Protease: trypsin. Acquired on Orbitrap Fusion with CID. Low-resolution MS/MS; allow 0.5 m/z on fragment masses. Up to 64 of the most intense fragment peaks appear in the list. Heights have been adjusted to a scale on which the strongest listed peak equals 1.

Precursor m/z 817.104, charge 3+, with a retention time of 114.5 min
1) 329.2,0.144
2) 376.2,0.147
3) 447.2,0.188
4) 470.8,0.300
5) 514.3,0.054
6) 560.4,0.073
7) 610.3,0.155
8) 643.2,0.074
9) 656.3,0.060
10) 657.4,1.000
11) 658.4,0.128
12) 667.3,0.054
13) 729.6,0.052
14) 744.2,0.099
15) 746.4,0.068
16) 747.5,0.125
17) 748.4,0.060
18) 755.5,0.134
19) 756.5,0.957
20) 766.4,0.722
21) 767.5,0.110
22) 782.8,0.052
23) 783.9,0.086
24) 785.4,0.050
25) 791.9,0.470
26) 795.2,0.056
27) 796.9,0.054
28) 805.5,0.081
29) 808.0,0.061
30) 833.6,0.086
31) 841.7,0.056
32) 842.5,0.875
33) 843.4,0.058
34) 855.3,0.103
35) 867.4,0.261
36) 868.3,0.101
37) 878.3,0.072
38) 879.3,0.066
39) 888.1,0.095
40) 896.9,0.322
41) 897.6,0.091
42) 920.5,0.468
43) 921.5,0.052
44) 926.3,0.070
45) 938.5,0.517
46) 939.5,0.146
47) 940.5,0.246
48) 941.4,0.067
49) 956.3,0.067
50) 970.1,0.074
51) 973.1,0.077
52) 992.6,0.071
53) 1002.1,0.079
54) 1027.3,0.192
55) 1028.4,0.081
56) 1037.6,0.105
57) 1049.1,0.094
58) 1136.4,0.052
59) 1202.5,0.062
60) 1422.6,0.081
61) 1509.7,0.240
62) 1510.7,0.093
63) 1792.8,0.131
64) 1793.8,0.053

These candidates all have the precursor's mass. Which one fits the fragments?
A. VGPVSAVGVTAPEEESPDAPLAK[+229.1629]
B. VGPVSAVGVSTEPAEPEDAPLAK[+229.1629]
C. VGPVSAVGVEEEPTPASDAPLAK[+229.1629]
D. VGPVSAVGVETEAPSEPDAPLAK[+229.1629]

Candidate A, VGPVSAVGVTAPEEESPDAPLAK[+229.1629]. The b and y ions that match come to 25 for A, 15 for B, 14 for C and 17 for D.

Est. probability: 99%
Peak annotations: 329.2 y4++, 376.2 y1, 447.2 y2, 470.8 y7++, 514.3 y8++, 560.4 y3, 610.3 b7, 643.2 y10++, 657.4 y4, 658.4 y4 M+1, 667.3 b8, 746.4 b16-H2O++, 747.5 y12-H2O++, 755.5 b16++, 756.5 y12++, 766.4 b9, 767.5 b9 M+1, 782.8 y13-H2O++, 791.9 y13++, 842.5 y14++, 867.4 b10, 868.3 b10 M+1, 888.1 b19-H2O++, 896.9 b19++, 920.5 y16++, 938.5 b11, 939.5 b11 M+1, 940.5 y7, 941.4 y7 M+1, 970.1 y17++, 1002.1 b21++, 1027.3 y8, 1028.4 y8 M+1, 1037.6 b22++, 1049.1 y19++, 1422.6 b15, 1509.7 b16, 1510.7 b16 M+1, 1792.8 b19, 1793.8 b19 M+1